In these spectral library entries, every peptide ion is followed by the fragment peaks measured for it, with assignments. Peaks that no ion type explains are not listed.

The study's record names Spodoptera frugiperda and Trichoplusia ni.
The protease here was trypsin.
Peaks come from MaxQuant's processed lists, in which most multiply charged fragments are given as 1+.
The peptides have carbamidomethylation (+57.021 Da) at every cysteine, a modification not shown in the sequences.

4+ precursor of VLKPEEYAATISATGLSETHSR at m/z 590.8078
110.072	108	immonium H
115.087	60	int. AA-28
131.082	189	int. SA-28
136.076	617	immonium Y
143.081	58	int. AA
143.118	118	int. GL-28
145.097	83	int. AT-28
155.081	62	int. AT-18
159.077	218	int. SA
171.113	51	int. GL
173.092	108	int. AT
173.128	64	int. IS-28
175.119	159	y1
183.113	76	int. IS-18
185.165	280	a2
187.144	490	int. TI-28
197.128	54	int. TI-18
199.108	74	int. PE-28
201.123	101	int. IS
213.160	102	b2
215.139	122	int. TI
227.102	136	int. PE
242.186	61	int. LK
260.124	63	int. SAT
262.151	149	y2
355.196	64	int. KPE
356.145	235	int. PEE
399.210	141	y3
500.257	315	y4
519.207	111	int. PEEY
611.287	60	y5-18
629.300	223	y5
661.280	61	int. PEEYAA
696.393	128	b6
716.331	999	y6
829.413	339	y7
859.453	182	b7
868.419	58	y8-18
886.436	627	y8
930.491	101	b8
969.468	120	y9-18
987.485	601	y9
1001.531	56	b9
1040.512	75	y10-18
1058.522	212	y10
1084.566	86	b10-18
1127.543	173	y11-18
1145.554	482	y11
Reliability: 99%

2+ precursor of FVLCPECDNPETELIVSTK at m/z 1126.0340
120.081	234	immonium F
129.102	70	y1-18
130.086	47	y1-17
133.043	172	immonium C(cam)
147.113	119	y1
199.108	68	int. PE-28
219.149	557	a2
227.103	151	int. PE
246.127	83	int. LC-28
247.144	999	b2
248.162	61	y2
274.122	191	int. LC
335.193	418	y3
360.228	318	b3
373.190	44	int. VLC
387.134	232	int. CPE
390.108	44	int. CDN
434.262	303	y4
457.192	45	int. PETE
470.240	47	int. VLCP
502.161	181	int. PECD
520.259	65	b4
547.345	130	y5
570.277	87	int. PETEL
616.203	180	int. PECDN
617.309	53	b5
660.430	98	y6
683.363	51	int. PETELI
789.474	59	y7
890.521	89	y8
1116.619	372	y10
1230.659	113	y11
1505.715	92	y13
1731.809	402	y15
1891.840	63	y16
Reliability: 99%

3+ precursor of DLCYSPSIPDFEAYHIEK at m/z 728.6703
110.072	121	immonium H
120.081	173	immonium F
129.102	133	y1-18
130.086	72	y1-17
133.043	643	immonium C(cam)
136.076	262	immonium Y
147.113	153	y1
201.123	752	a2
229.118	203	b2
254.113	264	int. SPS-18
272.122	176	int. SPS
389.149	256	b3
411.133	167	int. CYS
526.299	185	y4
689.360	92	y5
760.396	135	y6
889.436	86	y7
1036.510	175	y8
1151.537	114	y9
1248.590	999	y10
Reliability: 99%

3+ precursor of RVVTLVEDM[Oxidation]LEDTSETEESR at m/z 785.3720
120.081	145	b2-17(2+)
175.119	542	y1
262.151	358	y2
355.245	186	b3
374.101	370	int. EDM[Oxidation]-18
391.194	193	y3
392.112	147	int. EDM[Oxidation]
569.377	562	b5
621.285	482	y5
640.450	187	a6
668.446	919	b6
750.326	289	y6
797.490	414	b7
837.358	511	y7
912.515	999	b8
938.407	475	y8
995.557	138	b9-64
1035.422	182	y9-18
1053.432	808	y9
1164.464	235	y10-18
1182.475	492	y10
1295.557	165	y11
Reliability: 99%

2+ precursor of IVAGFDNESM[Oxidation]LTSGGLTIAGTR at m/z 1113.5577
120.081	275	immonium F
129.066	51	int. AG
175.119	299	y1
177.102	50	int. GF-28
185.165	435	a2
205.097	60	int. GF
213.160	363	b2
228.135	74	int. VAG
244.093	77	int. NE
263.102	67	int. FD
276.134	93	int. AGF
276.166	69	y2
284.197	71	b3
320.124	67	int. GFD
333.188	390	y3
341.218	72	b4
359.119	61	int. DNE
391.161	203	int. AGFD
404.225	732	y4
517.309	238	y5
618.358	303	y6
731.440	96	y7
788.461	179	y8
845.484	377	y9
932.517	898	y10
1033.563	999	y11
1146.649	755	y12
1229.689	272	y13-64
1293.679	85	y13
1316.720	531	y14-64
1380.716	307	y14
1445.761	185	y15-64
1509.752	84	y15
1559.801	198	y16-64
1623.806	79	y16
1674.834	189	y17-64
1738.840	74	y17
Reliability: 99%